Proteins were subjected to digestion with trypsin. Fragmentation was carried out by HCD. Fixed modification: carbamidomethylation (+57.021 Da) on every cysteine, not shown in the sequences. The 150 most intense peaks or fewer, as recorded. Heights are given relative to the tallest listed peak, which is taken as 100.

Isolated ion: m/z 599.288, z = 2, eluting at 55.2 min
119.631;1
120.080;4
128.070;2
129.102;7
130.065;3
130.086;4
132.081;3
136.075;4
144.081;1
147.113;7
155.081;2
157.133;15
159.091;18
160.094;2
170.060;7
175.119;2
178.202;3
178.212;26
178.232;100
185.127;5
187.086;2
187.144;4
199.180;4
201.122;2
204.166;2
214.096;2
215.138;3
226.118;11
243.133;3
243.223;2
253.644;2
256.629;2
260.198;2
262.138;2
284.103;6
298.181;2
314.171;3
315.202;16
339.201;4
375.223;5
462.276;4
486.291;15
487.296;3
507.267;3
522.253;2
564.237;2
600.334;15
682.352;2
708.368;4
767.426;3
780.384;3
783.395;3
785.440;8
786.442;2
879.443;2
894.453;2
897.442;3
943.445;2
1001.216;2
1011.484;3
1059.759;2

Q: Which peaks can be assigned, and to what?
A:
120.080	F immonium
129.102	y1-18
130.086	y1-17
136.075	Y immonium
147.113	y1
159.091	W immonium
160.094	W immonium 13C
201.122	y2-17
284.103	b2-17
298.181	y3-17
315.202	y3
462.276	y4
682.352	y6
783.395	y7
879.443	y8-18
897.442	y8
1011.484	y9

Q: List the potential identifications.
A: WNNTGYFPAK (99%)

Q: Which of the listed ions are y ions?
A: y1, y3, y4, y6, y7, y8 and y9.

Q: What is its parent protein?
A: Zinc finger CCCH domain-containing protein 19 (NERD, Q9SIV5), residues 1331 to 1340; it is shared, with other genes numbering 3.

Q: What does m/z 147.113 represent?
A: The m/z 147.113 peak is y1, meaning the last residue (K), charge 1+.

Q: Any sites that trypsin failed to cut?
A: Missed sites: 0.